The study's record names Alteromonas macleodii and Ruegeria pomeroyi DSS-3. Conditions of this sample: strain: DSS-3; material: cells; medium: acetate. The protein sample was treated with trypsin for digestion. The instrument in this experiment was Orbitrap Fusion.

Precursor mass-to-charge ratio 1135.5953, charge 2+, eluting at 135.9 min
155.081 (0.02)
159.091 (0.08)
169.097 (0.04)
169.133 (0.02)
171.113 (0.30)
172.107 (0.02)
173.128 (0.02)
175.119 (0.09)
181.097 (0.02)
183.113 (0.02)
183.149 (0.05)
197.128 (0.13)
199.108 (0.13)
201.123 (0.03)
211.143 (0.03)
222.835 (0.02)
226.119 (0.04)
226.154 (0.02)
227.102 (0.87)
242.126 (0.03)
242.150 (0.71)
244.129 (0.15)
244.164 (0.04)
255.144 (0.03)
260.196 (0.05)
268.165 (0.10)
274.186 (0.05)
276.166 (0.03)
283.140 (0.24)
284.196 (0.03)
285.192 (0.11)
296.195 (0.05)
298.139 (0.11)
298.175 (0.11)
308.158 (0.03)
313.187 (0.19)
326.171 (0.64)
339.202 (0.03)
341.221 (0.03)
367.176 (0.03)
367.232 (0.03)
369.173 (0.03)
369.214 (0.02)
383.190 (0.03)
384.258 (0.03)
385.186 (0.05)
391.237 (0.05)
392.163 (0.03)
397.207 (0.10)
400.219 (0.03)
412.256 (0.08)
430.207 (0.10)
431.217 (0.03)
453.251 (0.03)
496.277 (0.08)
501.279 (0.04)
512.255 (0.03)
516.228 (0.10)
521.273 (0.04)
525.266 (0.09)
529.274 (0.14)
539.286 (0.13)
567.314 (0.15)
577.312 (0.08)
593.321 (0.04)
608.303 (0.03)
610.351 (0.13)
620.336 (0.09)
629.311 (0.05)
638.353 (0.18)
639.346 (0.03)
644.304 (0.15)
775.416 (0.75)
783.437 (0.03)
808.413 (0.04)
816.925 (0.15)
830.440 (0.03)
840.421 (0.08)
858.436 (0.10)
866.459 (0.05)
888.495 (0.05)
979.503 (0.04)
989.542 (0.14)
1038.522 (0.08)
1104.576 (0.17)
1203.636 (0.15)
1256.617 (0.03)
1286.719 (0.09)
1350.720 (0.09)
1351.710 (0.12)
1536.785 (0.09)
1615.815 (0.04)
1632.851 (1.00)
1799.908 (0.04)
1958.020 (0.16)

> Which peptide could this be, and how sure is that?
GLAAPEVPGQFVDTLPTWMLK
Probability: 99%
Alternative assignments: none found

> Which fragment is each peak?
[(155.08, "internal PG"), (159.09, "W immonium"), (169.10, "internal AP"), (169.13, "internal VP-CO"), (171.11, "b2"), (181.10, "internal PT-H2O"), (183.15, "internal LP-CO"), (197.13, "internal VP"), (199.11, "internal PT"), (211.14, "internal LP"), (227.10, "internal PE"), (242.15, "b3"), (260.20, "y2"), (283.14, "internal PGQ"), (285.19, "a4"), (298.14, "internal APE"), (308.16, "internal PEV-H2O"), (313.19, "b4"), (326.17, "internal PEV"), (367.18, "internal PTW-H2O"), (383.19, "internal EVPG"), (385.19, "internal PTW"), (391.24, "y3"), (397.21, "internal APEV"), (430.21, "internal PGQF"), (516.23, "internal PTWM"), (521.27, "b6-H2O"), (529.27, "internal PGQFV"), (539.29, "b6"), (577.31, "y4"), (593.32, "y10-H2O++"), (608.30, "internal PEVPGQ"), (610.35, "a7"), (620.34, "b7-H2O"), (629.31, "internal PTWML"), (638.35, "b7"), (644.30, "internal PGQFVD"), (775.42, "y6"), (808.41, "y14-NH3++"), (816.93, "y14++"), (866.46, "y15++"), (888.50, "y7"), (979.50, "y17++"), (989.54, "y8"), (1104.58, "y9"), (1203.64, "y10"), (1350.72, "y11"), (1615.82, "y14-NH3"), (1632.85, "y14"), (1958.02, "y17")]

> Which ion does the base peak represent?
The m/z 1632.851 peak is y14, meaning the last 14 residues (PGQFVDTLPTWMLK), charge 1+.